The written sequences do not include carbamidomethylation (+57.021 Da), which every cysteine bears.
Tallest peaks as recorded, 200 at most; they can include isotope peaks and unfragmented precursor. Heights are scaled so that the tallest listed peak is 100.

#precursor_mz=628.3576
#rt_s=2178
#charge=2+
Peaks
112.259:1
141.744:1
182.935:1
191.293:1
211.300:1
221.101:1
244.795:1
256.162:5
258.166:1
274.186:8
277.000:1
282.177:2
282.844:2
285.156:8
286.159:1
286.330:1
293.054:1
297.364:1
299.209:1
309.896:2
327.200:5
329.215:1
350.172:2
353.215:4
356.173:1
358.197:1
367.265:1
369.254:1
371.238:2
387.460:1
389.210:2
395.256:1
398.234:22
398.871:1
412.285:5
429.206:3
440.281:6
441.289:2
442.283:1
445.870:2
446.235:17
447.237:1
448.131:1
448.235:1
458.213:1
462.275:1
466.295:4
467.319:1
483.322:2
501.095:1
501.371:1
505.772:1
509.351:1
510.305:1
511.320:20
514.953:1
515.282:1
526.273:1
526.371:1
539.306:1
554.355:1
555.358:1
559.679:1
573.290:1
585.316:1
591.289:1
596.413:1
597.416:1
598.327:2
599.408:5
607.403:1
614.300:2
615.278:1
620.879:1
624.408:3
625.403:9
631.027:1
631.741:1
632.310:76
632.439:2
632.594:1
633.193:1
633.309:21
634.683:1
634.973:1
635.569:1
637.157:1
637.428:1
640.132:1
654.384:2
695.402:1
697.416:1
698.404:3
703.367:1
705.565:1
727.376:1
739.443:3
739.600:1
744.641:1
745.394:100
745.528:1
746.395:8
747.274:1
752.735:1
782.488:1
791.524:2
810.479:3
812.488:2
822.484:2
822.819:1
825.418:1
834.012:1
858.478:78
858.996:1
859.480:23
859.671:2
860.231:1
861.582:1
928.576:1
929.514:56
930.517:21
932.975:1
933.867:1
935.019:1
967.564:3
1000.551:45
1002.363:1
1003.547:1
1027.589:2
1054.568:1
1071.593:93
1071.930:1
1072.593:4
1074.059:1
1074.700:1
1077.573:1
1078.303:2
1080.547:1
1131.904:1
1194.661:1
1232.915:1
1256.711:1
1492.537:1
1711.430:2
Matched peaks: y2 at 274.186; y3 at 389.210; y4 at 446.235; y5 at 632.310; y6 at 745.394; y7 at 858.478; y8 at 929.514; y9 at 1000.551; y10 at 1071.593; b3 at 256.162; b4 at 327.200; b5 at 398.234; b6 at 511.320; b7 at 624.408; b8 at 810.479; y4-NH3 at 429.206; y5-H2O at 614.300; y5-NH3 at 615.278; y6-H2O at 727.376; y10-NH3 at 1054.568; a6 at 483.322; a7 at 596.413; a8 at 782.488; y4 M+1 at 447.237; a7 M+1 at 597.416; y6 M+1 at 746.395; y7 M+1 at 859.480; y8 M+1 at 930.517; y10 M+1 at 1072.593
Rank 1: AIAAALLWGDVR
Confidence: 99%
Alternatives: none found
Molecular formula: C58H94N16O15 | Monoisotopic mass: 1254.7085 Da | Precursor error: -6.2 ppm | Share of listed intensity explained: 79% | Cleavages seen: 9 of 11 | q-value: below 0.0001 | Organism: Periconia digitata | Residues the ladder does not order: A1-I2, V11-R12

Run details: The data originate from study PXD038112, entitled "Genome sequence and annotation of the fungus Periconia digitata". Species: Periconia digitata. Conditions of this sample: strain: Y3 (CNCM I-4278); material: mycelium. For digestion, trypsin was used. Data were collected on timsTOF Pro.